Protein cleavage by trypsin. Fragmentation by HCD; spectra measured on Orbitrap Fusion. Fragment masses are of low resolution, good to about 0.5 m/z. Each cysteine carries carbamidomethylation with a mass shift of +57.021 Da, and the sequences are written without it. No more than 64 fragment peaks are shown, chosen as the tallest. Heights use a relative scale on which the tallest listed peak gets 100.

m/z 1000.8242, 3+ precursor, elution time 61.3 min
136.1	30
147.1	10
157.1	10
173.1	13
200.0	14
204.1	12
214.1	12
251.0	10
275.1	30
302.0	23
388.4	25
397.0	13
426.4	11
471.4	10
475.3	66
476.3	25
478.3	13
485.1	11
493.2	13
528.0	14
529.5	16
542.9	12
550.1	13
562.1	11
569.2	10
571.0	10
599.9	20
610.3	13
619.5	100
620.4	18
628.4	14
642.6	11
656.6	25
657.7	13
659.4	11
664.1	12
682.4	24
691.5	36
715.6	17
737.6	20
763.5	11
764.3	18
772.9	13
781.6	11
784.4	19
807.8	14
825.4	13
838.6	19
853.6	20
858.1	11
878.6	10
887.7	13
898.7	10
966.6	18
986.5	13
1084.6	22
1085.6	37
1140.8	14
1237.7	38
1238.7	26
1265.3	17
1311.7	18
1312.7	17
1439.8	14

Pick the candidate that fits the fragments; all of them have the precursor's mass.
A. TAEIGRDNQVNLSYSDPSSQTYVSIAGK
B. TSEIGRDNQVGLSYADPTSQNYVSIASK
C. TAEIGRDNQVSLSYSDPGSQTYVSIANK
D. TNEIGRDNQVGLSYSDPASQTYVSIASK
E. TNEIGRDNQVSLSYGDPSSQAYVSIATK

Answer: A
Per candidate, the matched b and y ions number 24 for A, 2 for B, 9 for C, 2 for D and 5 for E.

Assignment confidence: 99%
Fragment annotation: 136.1 (imm(Y)) | 147.1 (y1) | 173.1 (b2) | 204.1 (y2) | 275.1 (y3) | 302.0 (b3) | 388.4 (y4) | 475.3 (y5) | 476.3 (y5 M+1) | 542.9 (b10²⁺) | 571.0 (y11²⁺) | 599.9 (b11²⁺) | 610.3 (b6-H2O) | 619.5 (y12²⁺) | 628.4 (b6) | 656.6 (b12²⁺) | 737.6 (y7) | 781.6 (b14²⁺) | 838.6 (y8) | 966.6 (y9) | 1084.6 (b10) | 1140.8 (y11) | 1237.7 (y12) | 1238.7 (y12 M+1) | 1265.3 (y23²⁺) | 1311.7 (b12) | 1312.7 (b12 M+1) | 1439.8 (y14)